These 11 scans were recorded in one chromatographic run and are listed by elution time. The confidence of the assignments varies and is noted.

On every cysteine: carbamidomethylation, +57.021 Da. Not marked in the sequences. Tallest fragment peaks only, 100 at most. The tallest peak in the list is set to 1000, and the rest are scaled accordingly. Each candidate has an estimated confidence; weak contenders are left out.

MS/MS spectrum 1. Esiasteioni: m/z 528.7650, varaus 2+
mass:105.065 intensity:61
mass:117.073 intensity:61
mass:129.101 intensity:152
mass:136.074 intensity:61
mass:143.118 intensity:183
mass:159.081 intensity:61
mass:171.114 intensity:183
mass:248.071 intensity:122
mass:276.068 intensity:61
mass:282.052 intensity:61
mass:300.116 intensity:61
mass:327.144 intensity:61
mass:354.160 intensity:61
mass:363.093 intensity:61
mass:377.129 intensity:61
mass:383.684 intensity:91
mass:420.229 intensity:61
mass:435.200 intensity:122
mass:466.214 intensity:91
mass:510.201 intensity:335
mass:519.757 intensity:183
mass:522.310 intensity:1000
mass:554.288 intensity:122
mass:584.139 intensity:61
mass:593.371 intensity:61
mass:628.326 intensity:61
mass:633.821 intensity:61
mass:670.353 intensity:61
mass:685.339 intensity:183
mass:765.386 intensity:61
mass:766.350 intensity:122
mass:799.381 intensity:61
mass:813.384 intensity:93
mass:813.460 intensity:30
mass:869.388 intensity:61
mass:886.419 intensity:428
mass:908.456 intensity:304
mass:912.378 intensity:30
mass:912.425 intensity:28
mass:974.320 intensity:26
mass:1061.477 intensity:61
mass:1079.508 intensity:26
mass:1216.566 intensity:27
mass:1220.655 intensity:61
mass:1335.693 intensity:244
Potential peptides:
* AVSNGAHWSK, 99%
Peak annotations:
y3 +WSK 420.229
y5 +AH 628.326
y6 +G 685.339
y7 +N 799.381
y8 +S 886.419
b2 +AV 171.114
y8-NH3 869.388
y8-NH3^2 435.200
a2 143.118
prec-H2O^2 519.757

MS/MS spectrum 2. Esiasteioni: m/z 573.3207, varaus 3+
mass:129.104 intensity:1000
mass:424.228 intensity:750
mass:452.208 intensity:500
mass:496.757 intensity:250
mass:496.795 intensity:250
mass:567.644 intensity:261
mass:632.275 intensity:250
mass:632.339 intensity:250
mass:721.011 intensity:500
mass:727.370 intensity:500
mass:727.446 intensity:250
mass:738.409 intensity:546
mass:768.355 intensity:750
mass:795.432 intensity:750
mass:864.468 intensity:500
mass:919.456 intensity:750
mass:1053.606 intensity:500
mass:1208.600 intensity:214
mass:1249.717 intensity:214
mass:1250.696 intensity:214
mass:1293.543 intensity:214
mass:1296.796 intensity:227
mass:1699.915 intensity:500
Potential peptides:
* KNPEVGTKDVILYNK, 90%
Peak annotations:
y8^2 496.795
y11 +VGT 1249.717
y13^2 +PE 738.409
y14^2 +N 795.432
y1-H2O 129.104
y7-NH3^2 424.228
prec-NH3^3 567.644

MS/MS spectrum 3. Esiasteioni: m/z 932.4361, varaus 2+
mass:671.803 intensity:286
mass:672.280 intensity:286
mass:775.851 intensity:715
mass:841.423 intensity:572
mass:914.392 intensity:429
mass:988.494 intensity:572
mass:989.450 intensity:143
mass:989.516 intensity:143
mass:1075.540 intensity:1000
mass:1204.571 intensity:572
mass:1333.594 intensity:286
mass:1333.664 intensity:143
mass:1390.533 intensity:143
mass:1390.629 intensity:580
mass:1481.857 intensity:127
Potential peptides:
* LSICGEESFGTGSNHIR, 90%
Peak annotations:
y8 841.423
y9 +F 988.494
y10 +S 1075.540
y11 +E 1204.571
y12 +E 1333.594
y13 +G 1390.629
y14^2 +C 775.851

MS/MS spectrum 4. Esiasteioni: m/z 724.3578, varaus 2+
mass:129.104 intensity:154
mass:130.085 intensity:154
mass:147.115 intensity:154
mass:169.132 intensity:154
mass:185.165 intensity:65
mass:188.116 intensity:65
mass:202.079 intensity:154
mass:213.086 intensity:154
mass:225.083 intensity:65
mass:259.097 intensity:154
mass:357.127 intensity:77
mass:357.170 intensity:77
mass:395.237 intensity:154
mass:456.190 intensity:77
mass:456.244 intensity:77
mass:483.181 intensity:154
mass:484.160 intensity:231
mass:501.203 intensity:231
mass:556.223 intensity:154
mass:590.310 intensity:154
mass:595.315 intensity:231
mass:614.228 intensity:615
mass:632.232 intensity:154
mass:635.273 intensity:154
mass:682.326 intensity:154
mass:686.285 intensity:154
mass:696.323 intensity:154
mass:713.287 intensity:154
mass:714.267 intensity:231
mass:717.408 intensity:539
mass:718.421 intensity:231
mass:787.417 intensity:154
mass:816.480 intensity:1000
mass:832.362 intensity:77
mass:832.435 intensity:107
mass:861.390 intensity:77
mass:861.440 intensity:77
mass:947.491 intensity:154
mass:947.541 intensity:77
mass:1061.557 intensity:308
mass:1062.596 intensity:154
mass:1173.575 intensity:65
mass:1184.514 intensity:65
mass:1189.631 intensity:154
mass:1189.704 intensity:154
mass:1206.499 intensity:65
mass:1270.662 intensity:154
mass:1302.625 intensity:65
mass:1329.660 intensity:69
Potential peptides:
* EEQNMVTEQLVK, 99%
Peak annotations:
y1 +K 147.115
y6 717.408
y7 +V 816.480
y8 +M 947.541
y9 +N 1061.557
y10 +Q 1189.631
y10^2 595.315
b2 +EE 259.097
b4 +QN 501.203
b5 +M 632.232
b7 +VT 832.362
y1-H2O 129.104
y1-NH3 130.085
b4-H2O 483.181
b4-NH3 484.160
b5-H2O 614.228
b6-H2O 713.287
b6-NH3 714.267
b10-H2O 1184.514

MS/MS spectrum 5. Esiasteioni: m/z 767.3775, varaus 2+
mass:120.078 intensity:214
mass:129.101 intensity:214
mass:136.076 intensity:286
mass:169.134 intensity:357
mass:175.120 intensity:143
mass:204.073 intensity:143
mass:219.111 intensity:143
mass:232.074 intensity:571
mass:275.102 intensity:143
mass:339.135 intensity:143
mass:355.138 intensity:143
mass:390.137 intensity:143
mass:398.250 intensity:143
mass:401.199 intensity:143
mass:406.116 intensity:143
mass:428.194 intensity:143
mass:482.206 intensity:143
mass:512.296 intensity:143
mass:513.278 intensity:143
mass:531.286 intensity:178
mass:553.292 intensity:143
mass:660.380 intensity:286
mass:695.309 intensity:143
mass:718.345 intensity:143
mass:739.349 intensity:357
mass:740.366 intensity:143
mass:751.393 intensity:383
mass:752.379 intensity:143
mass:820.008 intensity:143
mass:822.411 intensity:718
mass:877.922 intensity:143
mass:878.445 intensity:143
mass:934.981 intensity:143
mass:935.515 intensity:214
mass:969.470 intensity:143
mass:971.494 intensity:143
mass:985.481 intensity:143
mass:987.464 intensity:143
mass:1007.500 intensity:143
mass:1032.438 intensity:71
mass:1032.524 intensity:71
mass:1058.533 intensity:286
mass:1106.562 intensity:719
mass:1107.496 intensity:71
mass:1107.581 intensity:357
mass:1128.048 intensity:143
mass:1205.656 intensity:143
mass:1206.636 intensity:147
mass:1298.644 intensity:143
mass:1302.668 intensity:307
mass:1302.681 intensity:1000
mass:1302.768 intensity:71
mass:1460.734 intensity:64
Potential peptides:
* ACPVGNLAGVTTSMR, 90%
Peak annotations:
y1 +R 175.120
y8 822.411
y11 +GNL 1106.562
y13 +PV 1302.681
b2 +AC 232.074
b4 +PV 428.194

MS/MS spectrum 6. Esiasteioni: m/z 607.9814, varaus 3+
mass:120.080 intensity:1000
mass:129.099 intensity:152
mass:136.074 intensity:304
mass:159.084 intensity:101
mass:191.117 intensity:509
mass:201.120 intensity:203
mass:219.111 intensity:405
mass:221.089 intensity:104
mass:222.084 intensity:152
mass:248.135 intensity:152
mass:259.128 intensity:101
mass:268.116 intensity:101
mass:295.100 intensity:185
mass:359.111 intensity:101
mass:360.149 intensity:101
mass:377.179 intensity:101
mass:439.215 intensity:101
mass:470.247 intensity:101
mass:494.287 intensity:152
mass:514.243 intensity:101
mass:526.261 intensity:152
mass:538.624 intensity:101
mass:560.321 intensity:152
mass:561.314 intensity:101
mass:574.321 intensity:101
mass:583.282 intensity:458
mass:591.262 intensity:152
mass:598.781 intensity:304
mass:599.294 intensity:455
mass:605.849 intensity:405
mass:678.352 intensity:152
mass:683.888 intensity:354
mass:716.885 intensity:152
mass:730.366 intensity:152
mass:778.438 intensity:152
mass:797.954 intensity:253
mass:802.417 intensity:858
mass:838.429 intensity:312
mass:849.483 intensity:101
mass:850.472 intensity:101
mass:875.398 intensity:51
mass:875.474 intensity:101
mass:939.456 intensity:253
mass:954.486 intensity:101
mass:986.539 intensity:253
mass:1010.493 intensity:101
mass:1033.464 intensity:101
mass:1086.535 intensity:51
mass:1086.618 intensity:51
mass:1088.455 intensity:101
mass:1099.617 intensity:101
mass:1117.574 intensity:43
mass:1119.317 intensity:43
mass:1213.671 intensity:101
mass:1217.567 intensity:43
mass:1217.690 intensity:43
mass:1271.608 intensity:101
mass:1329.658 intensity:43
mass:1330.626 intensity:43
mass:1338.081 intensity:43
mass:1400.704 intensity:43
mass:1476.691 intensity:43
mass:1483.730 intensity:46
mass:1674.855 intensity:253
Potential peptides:
* FAGDFANLHALNYLQK, 99%
Peak annotations:
y6 778.438
y7 +A 849.483
y8 +H 986.539
y9 +L 1099.617
y10 +N 1213.671
y14^2 802.417
y15 +A 1674.855
b2 +FA 219.111
b12 1271.608
b15^2 +YLQ 838.429
b6-H2O 591.262
b10-NH3^2 514.243
a2 191.117
a3 248.135
immonium F 120.080
immonium Y 136.074

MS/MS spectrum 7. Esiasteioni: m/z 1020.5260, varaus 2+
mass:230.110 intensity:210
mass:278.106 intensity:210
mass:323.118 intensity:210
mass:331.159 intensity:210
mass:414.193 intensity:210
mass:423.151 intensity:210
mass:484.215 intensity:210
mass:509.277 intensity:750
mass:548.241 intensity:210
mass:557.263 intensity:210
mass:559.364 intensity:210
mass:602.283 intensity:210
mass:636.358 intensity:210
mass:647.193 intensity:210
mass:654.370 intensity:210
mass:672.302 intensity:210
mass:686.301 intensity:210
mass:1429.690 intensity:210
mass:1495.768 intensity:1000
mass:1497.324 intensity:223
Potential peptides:
* TQTTIPPYATSVFDGWKK, 60%
Peak annotations:
y13 1495.768
b2 +TQ 230.110
b3 +T 331.159
b4-H2O 414.193

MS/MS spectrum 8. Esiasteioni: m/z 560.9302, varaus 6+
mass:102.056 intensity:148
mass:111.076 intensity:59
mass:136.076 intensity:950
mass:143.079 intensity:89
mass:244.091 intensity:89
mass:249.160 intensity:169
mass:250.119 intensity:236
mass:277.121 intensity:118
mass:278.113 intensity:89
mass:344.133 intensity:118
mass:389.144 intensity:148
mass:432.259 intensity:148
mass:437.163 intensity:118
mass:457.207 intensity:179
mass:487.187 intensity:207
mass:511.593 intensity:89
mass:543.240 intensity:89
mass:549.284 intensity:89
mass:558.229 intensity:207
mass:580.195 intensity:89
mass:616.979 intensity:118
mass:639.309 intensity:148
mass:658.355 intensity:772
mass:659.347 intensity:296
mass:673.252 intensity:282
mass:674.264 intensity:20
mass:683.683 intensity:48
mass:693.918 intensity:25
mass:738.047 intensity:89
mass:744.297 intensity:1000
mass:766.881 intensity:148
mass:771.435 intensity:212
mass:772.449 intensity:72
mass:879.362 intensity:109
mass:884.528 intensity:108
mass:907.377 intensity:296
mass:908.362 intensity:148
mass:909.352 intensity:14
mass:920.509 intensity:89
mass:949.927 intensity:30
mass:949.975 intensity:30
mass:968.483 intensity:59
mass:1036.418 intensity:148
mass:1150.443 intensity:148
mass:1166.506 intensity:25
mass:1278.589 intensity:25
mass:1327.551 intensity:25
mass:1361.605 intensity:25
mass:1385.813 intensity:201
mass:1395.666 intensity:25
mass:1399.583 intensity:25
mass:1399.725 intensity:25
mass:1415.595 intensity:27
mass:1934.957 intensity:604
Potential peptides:
* DSHFADAYENYLSTTLHDDGSHLLPEKER, 99%
Peak annotations:
y3 +KER 432.259
y5 +PE 658.355
y6 +L 771.435
y7 +L 884.528
y12 1395.666
y13^2 +H 766.881
y13^3 511.593
y14^3 +L 549.284
y17 +STT 1934.957
b4 487.187
b5 +A 558.229
b6 +D 673.252
b7 +A 744.297
b9 +YE 1036.418
b10 +N 1150.443
int(EN) 244.091
int(NY-CO) 250.119
int(NY) 278.113
immonium E 102.056
immonium Y 136.076

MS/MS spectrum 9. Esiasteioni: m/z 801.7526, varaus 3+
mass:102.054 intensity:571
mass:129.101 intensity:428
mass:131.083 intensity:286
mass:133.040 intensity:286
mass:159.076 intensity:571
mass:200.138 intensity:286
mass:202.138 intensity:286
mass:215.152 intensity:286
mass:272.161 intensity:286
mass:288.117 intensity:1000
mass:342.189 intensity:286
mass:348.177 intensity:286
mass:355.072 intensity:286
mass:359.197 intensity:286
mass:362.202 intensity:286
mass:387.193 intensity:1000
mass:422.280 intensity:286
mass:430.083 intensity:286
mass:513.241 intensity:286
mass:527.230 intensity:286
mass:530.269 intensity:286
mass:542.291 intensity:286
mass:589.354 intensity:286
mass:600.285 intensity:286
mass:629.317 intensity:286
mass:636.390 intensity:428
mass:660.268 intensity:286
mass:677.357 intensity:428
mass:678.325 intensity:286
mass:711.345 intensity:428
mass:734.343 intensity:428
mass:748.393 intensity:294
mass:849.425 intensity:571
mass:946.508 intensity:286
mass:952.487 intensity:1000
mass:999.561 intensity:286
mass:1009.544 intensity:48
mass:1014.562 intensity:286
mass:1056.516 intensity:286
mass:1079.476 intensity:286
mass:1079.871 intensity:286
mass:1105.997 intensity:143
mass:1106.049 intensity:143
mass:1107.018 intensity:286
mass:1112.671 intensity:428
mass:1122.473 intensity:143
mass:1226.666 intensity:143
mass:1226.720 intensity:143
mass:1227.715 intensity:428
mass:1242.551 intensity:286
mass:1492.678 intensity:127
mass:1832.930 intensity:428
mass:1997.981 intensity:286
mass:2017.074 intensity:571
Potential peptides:
* SAEVIAQDSEFNLYTVTLFKK, 90%
Peak annotations:
y3 +FKK 422.280
y9 1112.671
y10 +N 1226.720
y15 1832.930
y16^2 +A 952.487
y17 +I 2017.074
b2 +SA 159.076
b3 +E 288.117
b4 +V 387.193
y1-H2O 129.101
a2 131.083
immonium E 102.054

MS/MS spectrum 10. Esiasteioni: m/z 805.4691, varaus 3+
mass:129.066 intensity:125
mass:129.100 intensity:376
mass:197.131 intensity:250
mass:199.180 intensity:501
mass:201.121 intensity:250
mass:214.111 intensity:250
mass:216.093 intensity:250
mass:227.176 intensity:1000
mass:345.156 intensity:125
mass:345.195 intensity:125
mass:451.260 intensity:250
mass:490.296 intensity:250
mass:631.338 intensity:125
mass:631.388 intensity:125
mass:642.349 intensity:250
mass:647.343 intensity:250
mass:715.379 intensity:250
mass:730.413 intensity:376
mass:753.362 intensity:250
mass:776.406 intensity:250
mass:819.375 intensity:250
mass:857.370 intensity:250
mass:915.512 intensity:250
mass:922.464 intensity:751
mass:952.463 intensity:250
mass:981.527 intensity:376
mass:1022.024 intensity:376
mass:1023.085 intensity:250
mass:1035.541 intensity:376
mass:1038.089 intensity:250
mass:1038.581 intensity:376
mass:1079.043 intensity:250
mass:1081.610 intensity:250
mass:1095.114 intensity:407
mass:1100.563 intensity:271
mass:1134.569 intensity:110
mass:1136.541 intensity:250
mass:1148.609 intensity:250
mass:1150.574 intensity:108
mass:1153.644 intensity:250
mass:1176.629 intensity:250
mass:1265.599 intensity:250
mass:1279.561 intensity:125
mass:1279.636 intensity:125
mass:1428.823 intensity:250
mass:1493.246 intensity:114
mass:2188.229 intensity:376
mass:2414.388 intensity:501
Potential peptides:
* LILLDLAEEKKLIFQGQDLSK, 90%
Peak annotations:
y6 647.343
y8 +FQ 922.464
y9 +I 1035.541
y10 +L 1148.609
y17^2 981.527
y18^2 +L 1038.089
y19 +L 2188.229
b2 +LI 227.176
y16-NH3^2 915.512
a2 199.180
prec 2414.388

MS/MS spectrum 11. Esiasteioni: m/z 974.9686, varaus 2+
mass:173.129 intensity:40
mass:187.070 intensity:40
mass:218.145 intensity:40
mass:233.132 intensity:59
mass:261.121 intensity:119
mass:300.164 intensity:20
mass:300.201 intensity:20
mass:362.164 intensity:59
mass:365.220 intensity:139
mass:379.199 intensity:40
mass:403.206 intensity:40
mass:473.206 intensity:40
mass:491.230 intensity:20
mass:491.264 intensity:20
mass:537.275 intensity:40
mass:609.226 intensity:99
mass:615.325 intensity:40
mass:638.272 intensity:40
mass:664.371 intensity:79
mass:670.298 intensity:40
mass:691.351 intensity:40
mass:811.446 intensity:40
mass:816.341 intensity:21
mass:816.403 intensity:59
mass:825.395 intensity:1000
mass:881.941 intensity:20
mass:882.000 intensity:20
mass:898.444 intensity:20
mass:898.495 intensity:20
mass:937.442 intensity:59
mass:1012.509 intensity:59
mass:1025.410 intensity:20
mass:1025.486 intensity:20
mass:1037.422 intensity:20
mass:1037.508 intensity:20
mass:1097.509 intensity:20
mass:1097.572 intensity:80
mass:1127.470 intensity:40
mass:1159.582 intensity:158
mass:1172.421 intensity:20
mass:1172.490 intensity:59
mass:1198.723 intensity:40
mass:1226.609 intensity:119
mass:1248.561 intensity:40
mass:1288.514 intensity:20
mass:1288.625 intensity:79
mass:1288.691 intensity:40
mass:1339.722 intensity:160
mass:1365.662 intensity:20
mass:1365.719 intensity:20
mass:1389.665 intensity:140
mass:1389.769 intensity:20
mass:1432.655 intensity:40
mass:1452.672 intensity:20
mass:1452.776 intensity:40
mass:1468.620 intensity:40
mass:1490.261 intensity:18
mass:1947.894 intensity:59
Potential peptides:
* EGIPYTEFNSFADIFAK, 99%
Peak annotations:
y3 +FAK 365.220
y6 +ADI 664.371
y7 +F 811.446
y9 +NS 1012.509
y10 +F 1159.582
y11 +E 1288.625
y12 +T 1389.665
y14^2 +PY 825.395
y15^2 +I 881.941
b2 +EG 187.070
b8 937.442
y14-H2O^2 816.403
b4-H2O 379.199

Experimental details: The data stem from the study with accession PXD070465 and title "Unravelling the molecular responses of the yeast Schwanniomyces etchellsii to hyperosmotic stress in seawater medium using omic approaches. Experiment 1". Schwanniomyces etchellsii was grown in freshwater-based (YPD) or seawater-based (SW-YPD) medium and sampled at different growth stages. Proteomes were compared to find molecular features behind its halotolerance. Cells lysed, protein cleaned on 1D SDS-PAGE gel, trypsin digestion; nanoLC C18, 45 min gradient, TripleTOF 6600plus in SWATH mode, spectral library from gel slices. Recorded for this sample: organism: Schwanniomyces etchellsii; strain: CECT 11406; material: yeast cells. Proteins were proteolysed with trypsin. Instrument of acquisition: TripleTOF 6600+.